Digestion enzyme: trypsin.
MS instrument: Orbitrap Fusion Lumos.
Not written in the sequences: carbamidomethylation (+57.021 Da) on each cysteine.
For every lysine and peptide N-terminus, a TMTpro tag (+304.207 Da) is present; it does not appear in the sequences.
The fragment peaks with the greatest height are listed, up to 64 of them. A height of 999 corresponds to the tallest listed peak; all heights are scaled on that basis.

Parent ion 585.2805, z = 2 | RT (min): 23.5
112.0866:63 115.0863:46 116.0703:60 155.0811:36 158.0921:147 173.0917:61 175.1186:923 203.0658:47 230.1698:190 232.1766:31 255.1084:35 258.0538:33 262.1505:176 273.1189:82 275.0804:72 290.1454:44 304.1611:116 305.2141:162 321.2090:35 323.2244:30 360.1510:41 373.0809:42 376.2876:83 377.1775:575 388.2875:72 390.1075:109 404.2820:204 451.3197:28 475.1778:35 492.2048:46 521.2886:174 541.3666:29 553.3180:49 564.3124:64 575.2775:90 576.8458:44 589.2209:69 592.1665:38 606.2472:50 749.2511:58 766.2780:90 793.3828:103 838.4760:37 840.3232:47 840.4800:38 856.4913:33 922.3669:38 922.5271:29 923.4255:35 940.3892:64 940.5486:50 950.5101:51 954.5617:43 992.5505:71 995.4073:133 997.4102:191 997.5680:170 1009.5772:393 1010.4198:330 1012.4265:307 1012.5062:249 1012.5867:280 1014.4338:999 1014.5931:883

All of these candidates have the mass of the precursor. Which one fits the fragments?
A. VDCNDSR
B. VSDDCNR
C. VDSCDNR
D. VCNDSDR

D fits best.

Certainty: very strong
Ion assignments: 175.12 is y1; 377.18 is y3; 404.28 is b1; 305.21 is whole tag; 158.09 is y1-NH3; 390.11 is internal CND; 793.38 is b4; 766.28 is y6; 376.29 is a1; 273.12 is y2-NH3; 589.22 is y5-NH3; 564.31 is b2; 112.09 is imm. R-NH3; 749.25 is y6-NH3; 606.25 is y5; 492.20 is y4; 290.15 is y2; 360.15 is y3-NH3; 475.18 is y4-NH3